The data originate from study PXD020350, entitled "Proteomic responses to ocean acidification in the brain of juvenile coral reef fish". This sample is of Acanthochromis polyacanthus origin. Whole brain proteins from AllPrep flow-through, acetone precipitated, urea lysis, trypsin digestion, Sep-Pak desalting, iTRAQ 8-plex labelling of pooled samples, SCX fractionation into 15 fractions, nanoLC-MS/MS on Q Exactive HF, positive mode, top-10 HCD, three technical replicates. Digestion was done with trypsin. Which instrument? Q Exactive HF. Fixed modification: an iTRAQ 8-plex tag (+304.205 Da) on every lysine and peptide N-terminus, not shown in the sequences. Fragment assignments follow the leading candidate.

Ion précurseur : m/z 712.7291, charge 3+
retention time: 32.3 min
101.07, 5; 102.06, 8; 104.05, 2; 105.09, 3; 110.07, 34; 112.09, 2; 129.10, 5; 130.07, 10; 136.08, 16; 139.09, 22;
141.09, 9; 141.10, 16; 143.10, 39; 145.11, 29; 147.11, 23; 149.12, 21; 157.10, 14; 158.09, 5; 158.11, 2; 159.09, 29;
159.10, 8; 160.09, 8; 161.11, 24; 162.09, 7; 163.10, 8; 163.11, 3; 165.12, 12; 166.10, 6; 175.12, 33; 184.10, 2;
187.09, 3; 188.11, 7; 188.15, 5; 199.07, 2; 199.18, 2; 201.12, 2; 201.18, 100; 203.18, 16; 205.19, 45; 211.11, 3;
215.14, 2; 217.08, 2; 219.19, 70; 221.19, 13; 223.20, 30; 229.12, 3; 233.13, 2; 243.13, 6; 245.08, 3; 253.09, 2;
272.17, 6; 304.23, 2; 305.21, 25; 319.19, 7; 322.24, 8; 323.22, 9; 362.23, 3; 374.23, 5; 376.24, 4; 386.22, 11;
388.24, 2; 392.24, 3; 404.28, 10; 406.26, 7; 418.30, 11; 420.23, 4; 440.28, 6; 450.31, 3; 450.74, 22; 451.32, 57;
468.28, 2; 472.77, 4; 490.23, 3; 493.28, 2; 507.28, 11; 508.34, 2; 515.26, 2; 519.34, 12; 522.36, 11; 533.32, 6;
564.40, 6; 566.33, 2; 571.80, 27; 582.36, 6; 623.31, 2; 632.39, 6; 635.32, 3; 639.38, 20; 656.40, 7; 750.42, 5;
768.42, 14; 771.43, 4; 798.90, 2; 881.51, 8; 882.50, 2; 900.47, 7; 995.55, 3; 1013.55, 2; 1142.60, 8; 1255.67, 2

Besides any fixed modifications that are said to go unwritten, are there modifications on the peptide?
No, none to report.

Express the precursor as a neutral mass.
In daltons, 2135.165, from (m/z − 1.00728) × 3.

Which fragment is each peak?
451.32 = y1 | 582.36 = y2 | 639.38 = y3 | 768.42 = y4 | 881.51 = y5 | 406.26 = b1 | 519.34 = b2 | 656.40 = b3 | 771.43 = b4 | 386.22 = b4(2+) | 900.47 = b5 | 450.74 = b5(2+) | 1013.55 = b6 | 507.28 = b6(2+) | 1142.60 = b7 | 571.80 = b7(2+) | 1255.67 = b8 | 750.42 = y4-H2O | 995.55 = b6-H2O | 102.06 = Imm-E | 104.05 = Imm-M | 110.07 = Imm-H | 305.21 = tag ion

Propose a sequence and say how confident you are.
1. TLHDELEIIEGMK, 0.99

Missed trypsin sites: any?
Zero missed sites.

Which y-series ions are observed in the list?
y1, y2, y3, y4 and y5.

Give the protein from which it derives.
60 kDa heat shock protein, mitochondrial (A0A3Q1GLF2), residues 240 to 252; the same sequence is also encoded elsewhere (other genes: 3).